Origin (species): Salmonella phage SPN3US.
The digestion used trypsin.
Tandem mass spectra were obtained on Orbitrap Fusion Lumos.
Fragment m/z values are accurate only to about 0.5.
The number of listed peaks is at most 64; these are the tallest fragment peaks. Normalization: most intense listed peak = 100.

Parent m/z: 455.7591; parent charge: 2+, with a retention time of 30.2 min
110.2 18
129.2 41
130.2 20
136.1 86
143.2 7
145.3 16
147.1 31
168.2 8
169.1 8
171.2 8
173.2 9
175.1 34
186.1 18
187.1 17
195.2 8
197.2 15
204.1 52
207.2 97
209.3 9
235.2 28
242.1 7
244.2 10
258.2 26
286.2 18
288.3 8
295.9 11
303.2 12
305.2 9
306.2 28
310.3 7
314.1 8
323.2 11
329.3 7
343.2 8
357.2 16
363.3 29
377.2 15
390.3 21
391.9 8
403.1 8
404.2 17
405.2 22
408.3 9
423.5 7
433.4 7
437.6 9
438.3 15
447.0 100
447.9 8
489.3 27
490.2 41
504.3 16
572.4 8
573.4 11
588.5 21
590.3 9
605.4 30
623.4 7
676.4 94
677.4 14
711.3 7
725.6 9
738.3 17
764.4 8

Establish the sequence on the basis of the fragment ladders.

At charge 2+, a precursor m/z of 455.7591 gives a neutral mass of 909.504 Da.

Take water plus a proton (19.018) as the start and read the y series from the C-terminus:
y1 147.1: +128.1 = K/Q
y2 204.1: +57.0 = G
y3 303.2: +99.1 = V
y4 390.3: +87.1 = S
y5 489.3: +99.0 = V
y6 588.5: +99.2 = V
y7 725.6: +137.1 = H
Step from the final y ion to the whole peptide (MH+): 184.9 = a gap that may be A + N, or G + K/Q (this step gives no order)

The b series is read from the N-terminus and starts from a proton (1.007):
b2 186.1: +185.1 = a gap that may be A + N, or G + K/Q (this step gives no order)
b3 323.2: +137.1 = H

So far the sequence reads {185.1}HVVSVG(K/Q), with masses in place of the unread parts.

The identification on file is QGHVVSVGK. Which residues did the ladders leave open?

185.1: QG, 185.080 by calculation
Calculated mass 909.503 Da; observed 909.504 Da.

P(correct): 0.99
Marked peaks:
  147.1 y1
  204.1 y2
  303.2 y3
  390.3 y4
  489.3 y5
  588.5 y6
  725.6 y7
  363.3 y7²⁺
  391.9 y8²⁺
  186.1 b2
  323.2 b3
  129.2 y1-H2O
  286.2 y3-NH3
  168.2 b2-H2O
  169.1 b2-NH3
  305.2 b3-H2O
  306.2 b3-NH3
  404.2 b4-H2O
  405.2 b4-NH3
  504.3 b5-NH3
  590.3 b6-H2O
  447.0 prec-H2O²⁺
  110.2 Imm-H